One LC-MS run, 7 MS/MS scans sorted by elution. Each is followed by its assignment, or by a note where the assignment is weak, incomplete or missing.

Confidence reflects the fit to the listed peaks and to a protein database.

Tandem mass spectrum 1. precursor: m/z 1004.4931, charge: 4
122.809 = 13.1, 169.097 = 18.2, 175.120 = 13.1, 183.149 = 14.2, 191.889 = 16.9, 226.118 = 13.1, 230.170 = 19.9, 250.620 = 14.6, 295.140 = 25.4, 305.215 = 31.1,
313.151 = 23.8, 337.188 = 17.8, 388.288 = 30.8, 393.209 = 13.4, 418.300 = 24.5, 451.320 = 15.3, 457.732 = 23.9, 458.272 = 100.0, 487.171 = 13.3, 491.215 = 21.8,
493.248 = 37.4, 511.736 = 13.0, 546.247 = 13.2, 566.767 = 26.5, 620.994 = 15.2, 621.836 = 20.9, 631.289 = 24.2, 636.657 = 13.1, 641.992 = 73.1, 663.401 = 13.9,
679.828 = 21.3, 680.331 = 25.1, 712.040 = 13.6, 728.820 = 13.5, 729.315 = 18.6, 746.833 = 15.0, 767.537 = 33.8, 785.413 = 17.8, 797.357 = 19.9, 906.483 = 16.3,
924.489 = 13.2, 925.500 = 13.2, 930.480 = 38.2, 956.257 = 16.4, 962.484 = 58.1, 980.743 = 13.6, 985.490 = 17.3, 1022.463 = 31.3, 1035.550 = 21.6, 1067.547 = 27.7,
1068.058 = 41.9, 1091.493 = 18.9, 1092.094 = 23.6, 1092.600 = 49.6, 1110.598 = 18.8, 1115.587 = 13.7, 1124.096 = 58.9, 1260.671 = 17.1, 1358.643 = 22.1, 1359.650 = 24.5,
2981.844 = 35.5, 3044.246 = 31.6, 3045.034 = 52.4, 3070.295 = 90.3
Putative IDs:
- (+304.21)-LHDDEAM(+15.99)ETEK(+304.21)PLLPSQPAVS(+79.97)PQAST(+79.97)PVSR	likely, 75%
- (+304.21)-LHDDEAM(+15.99)ETEK(+304.21)PLLPSQPAVS(+79.97)PQAS(+79.97)TPVSR	unlikely, 25%
Positional isomers that this scan does not fully resolve.
Precursor neutral mass: 4013.943 Da
Fragment assignments, assuming the first: 169.097 [int. PA]; 175.120 [y1]; 226.118 [int. QP]; 295.140 [int. PSQ-H2O]; 305.215 [intact tag]; 313.151 [int. PSQ]; 393.209 [b4²⁺]; 418.300 [b1]; 457.732 [b5²⁺]; 458.272 [y4]; 493.248 [b6²⁺]; 511.736 [y9²⁺]; 546.247 [y10-H3PO4²⁺]; 566.767 [b7²⁺]; 631.289 [b8²⁺]; 641.992 [b11³⁺]; 663.401 [int. TEK(+304.21)]; 679.828 [y13-H3PO4²⁺]; 680.331 [y13-H3PO4²⁺ iso1]; 712.040 [b13³⁺]; 728.820 [y13²⁺]; 785.413 [b4]; 797.357 [y7]; 924.489 [y9-H3PO4]; 925.500 [y9-H3PO4 iso1]; 962.484 [b11²⁺]; 985.490 [b6]; 1022.463 [y9]; 1067.547 [b13²⁺]; 1068.058 [b13²⁺ iso1]; 1091.493 [y10-H3PO4]; 1115.587 [b14-NH3²⁺]; 1124.096 [b14²⁺]; 1358.643 [y13-H3PO4]; 1359.650 [y13-H3PO4 iso1]

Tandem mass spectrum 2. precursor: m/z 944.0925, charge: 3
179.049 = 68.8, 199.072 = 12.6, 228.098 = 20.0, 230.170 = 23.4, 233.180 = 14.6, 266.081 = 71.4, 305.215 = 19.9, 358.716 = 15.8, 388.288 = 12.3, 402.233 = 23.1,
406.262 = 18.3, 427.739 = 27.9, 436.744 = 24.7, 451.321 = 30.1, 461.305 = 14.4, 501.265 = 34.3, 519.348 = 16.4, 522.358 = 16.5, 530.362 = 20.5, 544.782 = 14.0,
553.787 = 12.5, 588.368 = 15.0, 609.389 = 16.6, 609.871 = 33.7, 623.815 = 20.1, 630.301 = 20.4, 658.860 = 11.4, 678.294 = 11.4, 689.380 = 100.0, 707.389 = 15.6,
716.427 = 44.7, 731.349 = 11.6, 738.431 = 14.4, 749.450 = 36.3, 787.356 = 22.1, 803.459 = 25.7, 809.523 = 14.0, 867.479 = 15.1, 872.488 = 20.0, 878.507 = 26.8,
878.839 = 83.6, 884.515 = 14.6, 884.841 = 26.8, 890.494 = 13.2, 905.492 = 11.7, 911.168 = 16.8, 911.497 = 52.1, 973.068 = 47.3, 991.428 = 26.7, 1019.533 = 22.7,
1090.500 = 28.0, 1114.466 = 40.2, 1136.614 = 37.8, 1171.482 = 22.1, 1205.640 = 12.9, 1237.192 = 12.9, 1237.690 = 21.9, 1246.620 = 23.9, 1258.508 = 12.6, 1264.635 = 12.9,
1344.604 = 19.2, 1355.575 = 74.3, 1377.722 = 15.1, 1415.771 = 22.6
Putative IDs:
- (+304.21)-TLS(+79.97)QSSESGTLPSGPPGHTMEVSC(+57.02)	probable, 95%
Elemental formula: C107[13C]7H186N29[15N]2O46PS2
Precursor neutral mass: 2829.256 Da
Fragment assignments: 179.049 [y1]; 266.081 [y2]; 305.215 [intact tag]; 406.262 [b1]; 519.348 [b2]; 588.368 [b3-H3PO4]; 678.294 [y13²⁺]; 716.427 [b4-H3PO4]; 803.459 [b5-H3PO4]; 890.494 [b6-H3PO4]; 1019.533 [b7-H3PO4]; 1114.466 [y10]; 1171.482 [y11]; 1258.508 [y12]; 1264.635 [b10-H3PO4]; 1344.604 [b10-H2O]; 1355.575 [y13]; 1377.722 [b11-H3PO4]

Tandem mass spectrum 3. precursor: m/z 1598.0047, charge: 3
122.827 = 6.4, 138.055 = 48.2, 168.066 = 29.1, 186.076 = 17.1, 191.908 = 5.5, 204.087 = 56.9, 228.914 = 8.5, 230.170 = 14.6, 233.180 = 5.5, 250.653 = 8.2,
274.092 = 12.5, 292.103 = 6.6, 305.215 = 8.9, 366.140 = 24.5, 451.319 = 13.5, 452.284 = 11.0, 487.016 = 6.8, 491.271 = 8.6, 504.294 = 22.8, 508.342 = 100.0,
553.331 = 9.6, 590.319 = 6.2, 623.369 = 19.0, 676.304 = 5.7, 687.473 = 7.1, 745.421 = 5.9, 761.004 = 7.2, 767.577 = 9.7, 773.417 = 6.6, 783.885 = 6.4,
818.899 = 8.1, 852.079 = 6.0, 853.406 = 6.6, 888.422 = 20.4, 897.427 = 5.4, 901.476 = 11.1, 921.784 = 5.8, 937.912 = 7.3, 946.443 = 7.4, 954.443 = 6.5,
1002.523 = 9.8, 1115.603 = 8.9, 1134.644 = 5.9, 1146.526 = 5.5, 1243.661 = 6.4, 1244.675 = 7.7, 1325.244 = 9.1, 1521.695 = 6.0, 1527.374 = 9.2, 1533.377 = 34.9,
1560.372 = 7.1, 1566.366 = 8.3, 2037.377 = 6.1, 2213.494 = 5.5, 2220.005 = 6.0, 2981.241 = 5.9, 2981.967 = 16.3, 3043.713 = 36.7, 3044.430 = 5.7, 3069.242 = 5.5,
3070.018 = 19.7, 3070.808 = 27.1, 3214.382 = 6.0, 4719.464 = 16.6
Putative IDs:
- (+304.21)-FTGYQTIQQQS(+79.97)SSETEGEGGNTADASS(+79.97)EEEGDRVEDGK(+304.21)	unlikely, 10%
- (+304.21)-FTGYQTIQQQS(+79.97)SSETEGEGGNTADAS(+79.97)SEEEGDRVEDGK(+304.21)	unlikely, 10%
- (+304.21)-FTGYQTIQQQSS(+79.97)SETEGEGGNTADASS(+79.97)EEEGDRVEDGK(+304.21)	unlikely, 10%
- (+304.21)-FTGYQTIQQQSSS(+79.97)ETEGEGGNTADASS(+79.97)EEEGDRVEDGK(+304.21)	unlikely, 10%
Positional isomers that this scan does not fully resolve.
Precursor neutral mass: 4790.992 Da
Fragment assignments, assuming the first: 305.215 [intact tag]; 451.319 [y1]; 452.284 [b1]; 504.294 [y6²⁺]; 508.342 [y2]; 553.331 [b2]; 590.319 [y8²⁺]; 623.369 [y3]; 745.421 [a4]; 773.417 [b4]; 783.885 [y11²⁺]; 897.427 [y14-H3PO4²⁺]; 901.476 [b5]; 937.912 [y14-NH3²⁺]; 1002.523 [b6]; 1115.603 [b7]; 1243.661 [b8]

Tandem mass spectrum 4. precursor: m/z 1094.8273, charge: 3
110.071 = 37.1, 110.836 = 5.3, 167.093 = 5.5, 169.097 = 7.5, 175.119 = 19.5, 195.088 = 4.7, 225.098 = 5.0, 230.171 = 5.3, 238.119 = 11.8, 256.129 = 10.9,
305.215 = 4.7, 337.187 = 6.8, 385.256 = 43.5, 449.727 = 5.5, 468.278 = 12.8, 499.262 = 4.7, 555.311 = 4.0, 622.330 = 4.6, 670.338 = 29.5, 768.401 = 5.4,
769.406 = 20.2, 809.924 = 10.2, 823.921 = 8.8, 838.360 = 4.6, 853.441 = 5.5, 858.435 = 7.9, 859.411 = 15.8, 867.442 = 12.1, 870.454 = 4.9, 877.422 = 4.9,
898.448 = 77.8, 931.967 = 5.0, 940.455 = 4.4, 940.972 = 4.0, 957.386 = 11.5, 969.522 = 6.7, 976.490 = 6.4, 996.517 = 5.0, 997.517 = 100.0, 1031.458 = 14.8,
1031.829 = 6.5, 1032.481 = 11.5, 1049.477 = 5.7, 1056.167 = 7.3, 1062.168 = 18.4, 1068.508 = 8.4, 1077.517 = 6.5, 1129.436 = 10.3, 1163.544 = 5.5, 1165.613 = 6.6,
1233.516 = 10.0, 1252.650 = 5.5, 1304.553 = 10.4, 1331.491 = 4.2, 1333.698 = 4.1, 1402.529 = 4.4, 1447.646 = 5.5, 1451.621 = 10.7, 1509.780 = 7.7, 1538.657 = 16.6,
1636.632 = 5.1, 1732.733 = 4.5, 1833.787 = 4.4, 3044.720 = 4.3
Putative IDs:
- (+304.21)-YSDVEVPASVTGHSFASDGDSGTC(+57.02)S(+79.97)PLR	probable, 85%
- (+304.21)-YSDVEVPASVTGHSFASDGDSGT(+79.97)C(+57.02)SPLR	unlikely, 5%
- (+304.21)-YSDVEVPASVTGHSFASDGDS(+79.97)GTC(+57.02)SPLR	unlikely, 5%
Positional isomers that this scan does not fully resolve.
Elemental formula: C129[13C]7H210N35[15N]2O53PS
Precursor neutral mass: 3281.460 Da
Fragment assignments, assuming the first: 110.071 [imm H]; 167.093 [int. GH-CO]; 169.097 [int. PA]; 175.119 [y1]; 195.088 [int. GH]; 225.098 [int. HS]; 238.119 [int. PAS-H2O]; 256.129 [int. PAS]; 305.215 [intact tag]; 385.256 [y3]; 468.278 [b1]; 555.311 [b2]; 670.338 [b3]; 769.406 [b4]; 823.921 [b13²⁺]; 838.360 [y16-H3PO4²⁺]; 858.435 [b14-H2O²⁺]; 859.411 [y8-H3PO4]; 867.442 [b14²⁺]; 870.454 [a5]; 898.448 [b5]; 931.967 [b15-H2O²⁺]; 940.972 [b15²⁺]; 957.386 [y8]; 969.522 [a6]; 976.490 [b16²⁺]; 997.517 [b6]; 1031.458 [y10-H3PO4]; 1062.168 [prec-H3PO4³⁺]; 1068.508 [b18-H2O²⁺]; 1077.517 [b18²⁺]; 1129.436 [y10]; 1163.544 [b20²⁺]; 1165.613 [b8]; 1233.516 [y12-H3PO4]; 1252.650 [b9]; 1304.553 [y13-H3PO4]; 1331.491 [y12]; 1333.698 [b10-H2O]; 1402.529 [y13]; 1451.621 [y14-H3PO4]; 1509.780 [b12]; 1538.657 [y15-H3PO4]; 1636.632 [y15]; 1732.733 [y17-H3PO4]; 1833.787 [y18-H3PO4]

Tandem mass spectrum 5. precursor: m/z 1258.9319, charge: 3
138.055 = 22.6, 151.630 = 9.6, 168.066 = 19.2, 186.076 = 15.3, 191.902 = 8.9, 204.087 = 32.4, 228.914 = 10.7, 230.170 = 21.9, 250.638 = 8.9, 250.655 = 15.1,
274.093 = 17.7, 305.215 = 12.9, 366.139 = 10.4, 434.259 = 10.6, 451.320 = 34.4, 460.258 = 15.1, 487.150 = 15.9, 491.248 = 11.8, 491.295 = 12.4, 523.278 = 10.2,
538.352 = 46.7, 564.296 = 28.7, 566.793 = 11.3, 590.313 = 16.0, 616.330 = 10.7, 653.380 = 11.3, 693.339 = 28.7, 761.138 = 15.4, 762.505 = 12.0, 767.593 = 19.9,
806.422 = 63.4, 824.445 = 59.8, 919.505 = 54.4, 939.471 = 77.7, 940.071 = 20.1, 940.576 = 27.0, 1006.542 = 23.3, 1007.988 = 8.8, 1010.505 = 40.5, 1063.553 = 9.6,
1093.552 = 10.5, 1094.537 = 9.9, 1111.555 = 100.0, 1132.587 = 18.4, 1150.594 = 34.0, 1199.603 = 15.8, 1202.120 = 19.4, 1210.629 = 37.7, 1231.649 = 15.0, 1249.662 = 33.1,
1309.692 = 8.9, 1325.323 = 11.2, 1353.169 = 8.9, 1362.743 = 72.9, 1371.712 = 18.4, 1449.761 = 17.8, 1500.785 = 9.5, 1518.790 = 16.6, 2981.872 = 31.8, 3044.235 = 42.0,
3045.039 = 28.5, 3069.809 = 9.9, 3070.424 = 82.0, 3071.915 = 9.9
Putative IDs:
- (+304.21)-GSDELLSGSVLSS(+79.97)PNSNM(+15.99)SGM(+15.99)VVTANGNDSK(+304.21)	possible, 40%
- (+304.21)-GSDELLSGSVLSSPNSNM(+15.99)SGM(+15.99)VVT(+79.97)ANGNDSK(+304.21)	unlikely, 30%
- (+304.21)-GSDELLSGSVLSSPNSNM(+15.99)S(+79.97)GM(+15.99)VVTANGNDSK(+304.21)	unlikely, 15%
- (+304.21)-GSDELLSGSVLSSPNS(+79.97)NM(+15.99)SGM(+15.99)VVTANGNDSK(+304.21)	unlikely, 10%
Positional isomers that this scan does not fully resolve.
Precursor neutral mass: 3773.774 Da
Fragment assignments, assuming the first: 305.215 [intact tag]; 451.320 [y1]; 538.352 [y2]; 564.296 [b3]; 653.380 [y3]; 693.339 [b4]; 806.422 [b5]; 824.445 [y5]; 919.505 [b6]; 1006.542 [b7]; 1063.553 [b8]; 1093.552 [y8-NH3]; 1132.587 [b9-H2O]; 1150.594 [b9]; 1231.649 [b10-H2O]; 1249.662 [b10]; 1362.743 [b11]; 1518.790 [b13-H3PO4]

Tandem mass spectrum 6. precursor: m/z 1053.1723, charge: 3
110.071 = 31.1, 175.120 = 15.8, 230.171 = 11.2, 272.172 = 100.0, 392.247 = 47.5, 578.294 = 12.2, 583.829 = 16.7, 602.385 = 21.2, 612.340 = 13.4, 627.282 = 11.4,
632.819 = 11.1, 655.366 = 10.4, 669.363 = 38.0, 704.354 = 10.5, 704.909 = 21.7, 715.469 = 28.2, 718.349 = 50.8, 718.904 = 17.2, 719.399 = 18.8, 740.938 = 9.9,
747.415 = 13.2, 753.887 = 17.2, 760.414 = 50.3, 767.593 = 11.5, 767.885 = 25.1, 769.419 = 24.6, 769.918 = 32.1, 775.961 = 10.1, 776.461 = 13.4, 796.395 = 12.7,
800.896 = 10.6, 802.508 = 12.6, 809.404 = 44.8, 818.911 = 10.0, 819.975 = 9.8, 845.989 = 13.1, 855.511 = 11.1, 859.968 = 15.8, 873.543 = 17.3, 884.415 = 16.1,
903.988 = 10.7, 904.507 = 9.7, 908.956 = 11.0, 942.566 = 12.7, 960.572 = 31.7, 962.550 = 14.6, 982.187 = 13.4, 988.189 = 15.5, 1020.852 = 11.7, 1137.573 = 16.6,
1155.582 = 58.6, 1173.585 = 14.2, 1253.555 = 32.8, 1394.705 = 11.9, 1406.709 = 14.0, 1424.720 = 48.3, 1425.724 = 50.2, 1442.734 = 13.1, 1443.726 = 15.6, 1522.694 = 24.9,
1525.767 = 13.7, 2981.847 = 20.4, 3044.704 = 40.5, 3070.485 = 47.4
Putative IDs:
- (+304.21)-SPLLSASHS(+79.97)GNVTPTAPPYLQESS(+79.97)PR	likely, 75%
- (+304.21)-SPLLSASHS(+79.97)GNVTPTAPPYLQES(+79.97)SPR	unlikely, 20%
- (+304.21)-SPLLSAS(+79.97)HSGNVTPTAPPYLQESS(+79.97)PR	unlikely, 5%
Positional isomers that this scan does not fully resolve.
Precursor neutral mass: 3156.495 Da
Fragment assignments, assuming the first: 110.071 [imm H]; 175.120 [y1]; 272.172 [y2]; 392.247 [b1]; 578.294 [y10-H3PO4²⁺]; 583.829 [b9-H3PO4²⁺]; 602.385 [b3]; 612.340 [b10-H3PO4²⁺]; 627.282 [y10²⁺]; 632.819 [b9²⁺]; 669.363 [b11-H3PO4²⁺]; 715.469 [b4]; 718.349 [b11²⁺]; 718.904 [b12-H3PO4²⁺]; 719.399 [b12-H3PO4²⁺ iso1]; 767.885 [b12²⁺]; 769.419 [b13-H3PO4²⁺]; 769.918 [b13-H3PO4²⁺ iso1]; 802.508 [b5]; 809.404 [b13-H2O²⁺]; 873.543 [b6]; 903.988 [b16-H3PO4²⁺]; 942.566 [b7-H2O]; 960.572 [b7]; 1155.582 [y10-H3PO4]; 1253.555 [y10]; 1424.720 [y13-H3PO4]; 1425.724 [y13-H3PO4 iso1]; 1522.694 [y13]; 1525.767 [y14-H3PO4]

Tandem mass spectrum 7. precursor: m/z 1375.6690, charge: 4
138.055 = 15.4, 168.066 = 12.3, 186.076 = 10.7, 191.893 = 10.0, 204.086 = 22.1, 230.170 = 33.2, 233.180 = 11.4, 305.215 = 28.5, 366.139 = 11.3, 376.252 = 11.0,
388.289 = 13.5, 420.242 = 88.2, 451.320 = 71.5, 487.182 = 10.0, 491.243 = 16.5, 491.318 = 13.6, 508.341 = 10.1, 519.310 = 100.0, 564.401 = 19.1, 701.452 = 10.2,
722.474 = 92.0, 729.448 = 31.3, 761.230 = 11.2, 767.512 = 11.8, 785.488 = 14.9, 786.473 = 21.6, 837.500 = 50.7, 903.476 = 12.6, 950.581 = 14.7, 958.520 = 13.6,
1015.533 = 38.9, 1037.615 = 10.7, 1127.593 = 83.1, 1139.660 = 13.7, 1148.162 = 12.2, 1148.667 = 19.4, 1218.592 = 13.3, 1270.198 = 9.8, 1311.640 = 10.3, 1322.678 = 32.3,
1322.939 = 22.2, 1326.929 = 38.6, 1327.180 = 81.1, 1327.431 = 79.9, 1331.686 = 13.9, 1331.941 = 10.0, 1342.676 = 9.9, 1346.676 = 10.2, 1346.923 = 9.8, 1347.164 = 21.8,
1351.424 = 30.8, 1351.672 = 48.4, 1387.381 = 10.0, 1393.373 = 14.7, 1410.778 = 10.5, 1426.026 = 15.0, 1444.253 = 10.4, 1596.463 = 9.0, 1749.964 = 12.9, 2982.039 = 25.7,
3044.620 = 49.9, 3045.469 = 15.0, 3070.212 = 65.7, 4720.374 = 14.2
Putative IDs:
- (+304.21)-DVPLGPEDPK(+304.21)EEDGSFDY(+79.97)S(+79.97)DEDNK(+304.21)PLQGSQTSLDGTIK(+304.21)	possible, 50%
- (+304.21)-DVPLGPEDPK(+304.21)EEDGS(+79.97)FDYS(+79.97)DEDNK(+304.21)PLQGSQTSLDGTIK(+304.21)	unlikely, 25%
- (+304.21)-DVPLGPEDPK(+304.21)EEDGS(+79.97)FDY(+79.97)SDEDNK(+304.21)PLQGSQTSLDGTIK(+304.21)	unlikely, 10%
Positional isomers that this scan does not fully resolve.
Precursor neutral mass: 5498.647 Da
Fragment assignments, assuming the first: 305.215 [intact tag]; 420.242 [b1]; 451.320 [y1]; 491.318 [a2]; 519.310 [b2]; 564.401 [y2]; 701.452 [a4]; 722.474 [y4]; 729.448 [b4]; 786.473 [b5]; 837.500 [y5]; 903.476 [int. PK(+304.21)EED]; 950.581 [y6]; 1015.533 [b13²⁺]; 1037.615 [y7]; 1127.593 [b8]; 1139.660 [y16-NH3²⁺]; 1148.162 [y16²⁺]; 1148.667 [y16²⁺ iso1]; 1270.198 [y18²⁺]; 1410.778 [y11]

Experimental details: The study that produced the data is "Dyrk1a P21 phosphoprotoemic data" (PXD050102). This sample is of Mus musculus origin. Conditions of this sample: material: whole brain; time: postnatal day 21; extract: phosphopeptide immunoaffinity enrichment. Digestion was done with trypsin. Acquired on Orbitrap Fusion with HCD.